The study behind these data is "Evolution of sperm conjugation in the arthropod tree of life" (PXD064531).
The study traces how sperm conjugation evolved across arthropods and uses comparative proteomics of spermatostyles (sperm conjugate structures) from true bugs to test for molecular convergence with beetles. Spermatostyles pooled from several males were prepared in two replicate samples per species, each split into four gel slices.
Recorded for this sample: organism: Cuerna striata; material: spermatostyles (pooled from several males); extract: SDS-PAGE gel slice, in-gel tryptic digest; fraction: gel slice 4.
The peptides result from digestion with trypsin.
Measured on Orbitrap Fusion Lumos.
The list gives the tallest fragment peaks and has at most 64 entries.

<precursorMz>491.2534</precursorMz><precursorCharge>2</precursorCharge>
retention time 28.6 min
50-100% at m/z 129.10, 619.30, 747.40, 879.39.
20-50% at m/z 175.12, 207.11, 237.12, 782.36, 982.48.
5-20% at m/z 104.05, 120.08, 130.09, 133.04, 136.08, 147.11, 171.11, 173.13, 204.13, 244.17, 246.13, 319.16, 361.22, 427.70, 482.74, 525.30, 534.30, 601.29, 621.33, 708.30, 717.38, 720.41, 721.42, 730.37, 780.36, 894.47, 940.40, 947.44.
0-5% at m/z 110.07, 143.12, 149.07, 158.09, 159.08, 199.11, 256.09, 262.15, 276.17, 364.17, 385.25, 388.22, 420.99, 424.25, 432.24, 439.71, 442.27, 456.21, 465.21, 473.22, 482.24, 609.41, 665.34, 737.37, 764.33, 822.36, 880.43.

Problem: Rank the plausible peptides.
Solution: SFKEESVR, 0.98

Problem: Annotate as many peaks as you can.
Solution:
120.08: Imm-F
158.09: y1-NH3
175.12: y1
207.11: a2
237.12: y4-NH3++
276.17: int. FK
361.22: y3
482.74: precursor-NH3++
601.29: y5-H2O
619.30: y5
730.37: y6-NH3
747.40: y6
894.47: y7